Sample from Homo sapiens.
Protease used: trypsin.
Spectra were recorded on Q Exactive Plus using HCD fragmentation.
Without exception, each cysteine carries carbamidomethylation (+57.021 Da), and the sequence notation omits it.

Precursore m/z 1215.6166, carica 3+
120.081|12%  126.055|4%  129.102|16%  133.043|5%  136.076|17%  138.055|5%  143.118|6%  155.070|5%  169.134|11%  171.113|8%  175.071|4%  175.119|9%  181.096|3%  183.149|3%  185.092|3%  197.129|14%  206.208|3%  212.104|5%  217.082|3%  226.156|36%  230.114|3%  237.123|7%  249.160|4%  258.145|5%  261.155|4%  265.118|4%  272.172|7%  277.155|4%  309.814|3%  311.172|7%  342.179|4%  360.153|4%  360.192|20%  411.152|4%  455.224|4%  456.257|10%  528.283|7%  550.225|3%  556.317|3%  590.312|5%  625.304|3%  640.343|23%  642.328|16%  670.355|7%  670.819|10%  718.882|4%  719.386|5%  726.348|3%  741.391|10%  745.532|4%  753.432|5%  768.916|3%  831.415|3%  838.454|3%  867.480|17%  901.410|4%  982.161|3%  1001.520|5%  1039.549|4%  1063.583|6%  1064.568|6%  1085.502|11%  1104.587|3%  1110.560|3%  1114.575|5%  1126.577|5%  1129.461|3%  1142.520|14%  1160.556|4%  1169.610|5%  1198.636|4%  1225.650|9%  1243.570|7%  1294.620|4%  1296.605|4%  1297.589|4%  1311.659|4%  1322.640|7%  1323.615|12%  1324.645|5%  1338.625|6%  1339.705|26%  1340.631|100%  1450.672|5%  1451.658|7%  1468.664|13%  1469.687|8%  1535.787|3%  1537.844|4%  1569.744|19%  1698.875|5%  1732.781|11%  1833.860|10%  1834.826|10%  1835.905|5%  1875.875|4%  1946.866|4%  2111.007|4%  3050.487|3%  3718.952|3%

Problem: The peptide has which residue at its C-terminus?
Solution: It is arginine (R).

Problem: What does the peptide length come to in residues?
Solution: Number of residues: 34.

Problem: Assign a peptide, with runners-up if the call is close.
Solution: GISSQPKPPFSVNPVYITYTQPTGPSCTPSPSPR (secure)

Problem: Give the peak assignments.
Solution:
- 175.119: y1
- 272.172: y2
- 456.257: y4
- 640.343: y6
- 741.391: y7
- 901.410: y8
- 1085.502: y10
- 1142.520: y11
- 1243.570: y12
- 1340.631: y13
- 670.819: y13++
- 1468.664: y14
- 1569.744: y15
- 1732.781: y16
- 1833.860: y17
- 171.113: b2
- 258.145: b3
- 1039.549: b10
- 1126.577: b11
- 1225.650: b12
- 1339.705: b13
- 670.355: b13++
- 718.882: b14++
- 1698.875: b16
- 342.179: y3-NH3
- 1322.640: y13-H2O
- 1323.615: y13-NH3
- 1450.672: y14-H2O
- 1451.658: y14-NH3
- 1294.620: y24-H2O++
- 455.224: b5-H2O
- 143.118: a2
- 169.134: internal-PV-CO
- 175.071: internal-SS
- 185.092: internal-PS
- 197.129: internal-PV
- 212.104: internal-NP
- 226.156: internal-PK
- 230.114: internal-TQ
- 237.123: internal-TY-CO
- 249.160: internal-YI-CO
- 265.118: internal-TY
- 277.155: internal-YI
- 311.172: internal-VNP
- 360.192: internal-PVY
- 528.283: internal-PPFSV
- 642.328: internal-PPFSVN
- 120.081: Imm-F
- 133.043: Imm-C(cam)
- 136.076: Imm-Y
- 719.386: b14++ isotope

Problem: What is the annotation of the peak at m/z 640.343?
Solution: The ion y6 accounts for m/z 640.343: the last 6 residues (PSPSPR), charge 1+.